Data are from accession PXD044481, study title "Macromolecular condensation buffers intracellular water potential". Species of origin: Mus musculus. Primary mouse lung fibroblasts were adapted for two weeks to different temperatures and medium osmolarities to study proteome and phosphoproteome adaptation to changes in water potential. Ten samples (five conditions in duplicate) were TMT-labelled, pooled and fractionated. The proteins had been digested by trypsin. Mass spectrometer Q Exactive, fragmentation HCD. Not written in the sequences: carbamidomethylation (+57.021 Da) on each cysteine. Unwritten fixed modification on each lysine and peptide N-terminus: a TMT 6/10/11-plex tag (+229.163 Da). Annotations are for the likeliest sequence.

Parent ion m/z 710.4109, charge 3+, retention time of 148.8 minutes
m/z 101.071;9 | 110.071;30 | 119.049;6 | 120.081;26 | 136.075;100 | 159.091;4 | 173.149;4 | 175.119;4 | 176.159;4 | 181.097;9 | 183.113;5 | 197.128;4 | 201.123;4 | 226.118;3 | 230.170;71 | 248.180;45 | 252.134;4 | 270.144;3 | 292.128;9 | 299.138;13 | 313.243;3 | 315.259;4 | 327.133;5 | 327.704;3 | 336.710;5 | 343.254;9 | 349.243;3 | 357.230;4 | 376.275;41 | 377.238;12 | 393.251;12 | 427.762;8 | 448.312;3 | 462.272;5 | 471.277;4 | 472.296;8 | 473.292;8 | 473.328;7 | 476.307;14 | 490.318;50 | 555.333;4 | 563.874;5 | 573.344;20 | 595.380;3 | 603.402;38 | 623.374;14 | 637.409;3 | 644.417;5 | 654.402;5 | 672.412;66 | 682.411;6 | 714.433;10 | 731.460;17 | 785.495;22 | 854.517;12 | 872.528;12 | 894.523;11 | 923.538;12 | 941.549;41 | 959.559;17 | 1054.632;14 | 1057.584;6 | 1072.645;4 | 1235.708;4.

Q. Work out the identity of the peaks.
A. 376.275 (y1 +K), 490.318 (y2 +N), 603.402 (y3 +L), 731.460 (y4 +Q), 894.523 (y5 +Y), 1057.584 (y6 +Y), 343.254 (b1 +L), 472.296 (b2 +E), 573.344 (b3 +T), 672.412 (b4 +V), 785.495 (b5 +I), 872.528 (b6 +S), 959.559 (b7 +S), 1072.645 (b8 +I), 1235.708 (b9 +Y), 473.292 (y2-NH3), 714.433 (y4-NH3), 555.333 (b3-H2O), 654.402 (b4-H2O), 854.517 (b6-H2O), 941.549 (b7-H2O), 1054.632 (b8-H2O), 315.259 (a1), 644.417 (a4), 183.113 (internal TV-H2O), 201.123 (internal TV), 292.128 (internal YQ), 299.138 (internal YY-CO), 327.133 (internal YY), 101.071 (immonium Q), 136.075 (immonium Y), 230.170 (tag ion)

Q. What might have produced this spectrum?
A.
- LETVISSIYYQLNK	99%

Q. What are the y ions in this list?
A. y1, y2, y3, y4, y5 and y6.